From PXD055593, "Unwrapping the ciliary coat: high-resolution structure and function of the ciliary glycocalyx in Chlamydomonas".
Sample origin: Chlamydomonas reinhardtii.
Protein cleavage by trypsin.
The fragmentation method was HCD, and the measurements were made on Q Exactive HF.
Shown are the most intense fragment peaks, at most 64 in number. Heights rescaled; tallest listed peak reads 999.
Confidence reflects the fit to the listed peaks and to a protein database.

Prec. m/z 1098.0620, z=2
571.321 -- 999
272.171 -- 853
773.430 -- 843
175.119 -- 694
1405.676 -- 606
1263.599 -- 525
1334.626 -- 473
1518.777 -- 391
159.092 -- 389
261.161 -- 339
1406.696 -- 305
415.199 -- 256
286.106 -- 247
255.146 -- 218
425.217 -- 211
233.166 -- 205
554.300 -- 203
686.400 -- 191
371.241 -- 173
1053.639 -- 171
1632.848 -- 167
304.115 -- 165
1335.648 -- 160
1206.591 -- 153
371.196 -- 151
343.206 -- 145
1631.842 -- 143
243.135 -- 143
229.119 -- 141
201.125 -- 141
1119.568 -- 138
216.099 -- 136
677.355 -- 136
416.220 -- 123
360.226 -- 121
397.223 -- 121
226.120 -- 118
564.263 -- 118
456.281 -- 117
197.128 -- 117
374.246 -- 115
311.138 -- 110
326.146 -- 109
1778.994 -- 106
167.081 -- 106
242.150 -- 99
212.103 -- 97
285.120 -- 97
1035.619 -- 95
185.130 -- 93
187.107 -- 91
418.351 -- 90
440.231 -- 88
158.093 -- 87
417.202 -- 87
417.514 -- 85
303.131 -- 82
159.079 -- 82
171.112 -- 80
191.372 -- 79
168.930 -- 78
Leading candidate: SSQ(deam)LFLLAAGSGSSDSPAFVPR
Probability correct: 0.90
Mods: deamidation on Q3; Elemental formula: C97H151N25O33; Calculated mass: 2194.0906 Da; Precursor error: +8.6 ppm; Bond coverage: 13 of 21
What each peak is:
ion	m/z
y_1	175.119
y_2	272.171
y_3	371.241
y_6	686.400
y_7	773.430
y_12	1206.591
y_13	1263.599
y_14	1334.626
y_15	1405.676
y_16	1518.777
y_17	1631.842
b_3	304.115
b_4	417.202
b_5	564.263
b_6	677.355
y_1-NH3	158.093
y_2-NH3	255.146
b_3-H2O	286.106
internal LA	185.130
internal VP	197.128
internal AGS	216.099
internal LF-CO	233.166
internal Q(deam)L	243.135
internal LF	261.161
internal LFL	374.246
y_17 isotope	1632.848